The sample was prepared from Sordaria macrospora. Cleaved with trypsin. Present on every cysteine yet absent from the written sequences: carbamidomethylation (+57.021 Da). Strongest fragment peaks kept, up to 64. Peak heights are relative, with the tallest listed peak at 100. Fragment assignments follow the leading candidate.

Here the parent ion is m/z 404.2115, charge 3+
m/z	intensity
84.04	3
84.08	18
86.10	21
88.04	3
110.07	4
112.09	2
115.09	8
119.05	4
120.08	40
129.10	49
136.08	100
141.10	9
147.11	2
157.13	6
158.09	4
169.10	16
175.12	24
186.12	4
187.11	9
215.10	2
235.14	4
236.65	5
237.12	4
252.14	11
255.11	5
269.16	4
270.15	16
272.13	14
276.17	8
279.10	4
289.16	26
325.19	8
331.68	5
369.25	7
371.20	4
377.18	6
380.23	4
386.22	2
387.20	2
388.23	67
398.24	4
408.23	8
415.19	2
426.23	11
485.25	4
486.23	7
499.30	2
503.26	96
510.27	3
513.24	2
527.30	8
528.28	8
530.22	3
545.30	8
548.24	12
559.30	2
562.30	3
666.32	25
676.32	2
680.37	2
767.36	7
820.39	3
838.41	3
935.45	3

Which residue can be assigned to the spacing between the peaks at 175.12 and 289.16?
The match is asparagine (N): gap 114.04, residue mass 114.04.

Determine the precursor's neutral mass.
Applying (m/z − 1.00728) × 3 yields 1209.613 Da.

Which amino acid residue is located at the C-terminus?
R = arginine.

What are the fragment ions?
175.12 is y1 +R, 289.16 is y2 +N, 388.23 is y3 +V, 503.26 is y4 +D, 252.14 is y4^2+, 666.32 is y5 +Y, 767.36 is y6 +T, 838.41 is y7 +A, 935.45 is y8 +P, 276.17 is b2 +FK, 545.30 is b5 +PAT, 158.09 is y1-17, 272.13 is y2-17, 371.20 is y3-17, 485.25 is y4-18, 486.23 is y4-17, 820.39 is y7-18, 527.30 is b5-18, 528.28 is b5-17, 141.10 is internal PA-28, 169.10 is internal PA, 187.11 is internal DV-28, 215.10 is internal DV, 270.15 is internal PAT, 279.10 is internal YD, 398.24 is internal KPAT, 548.24 is internal PATYD, 84.08 is imm(K-17), 88.04 is imm(D), 112.09 is imm(R-17), 120.08 is imm(F), 136.08 is imm(Y)

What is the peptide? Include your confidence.
FKPATYDVNR (0.98)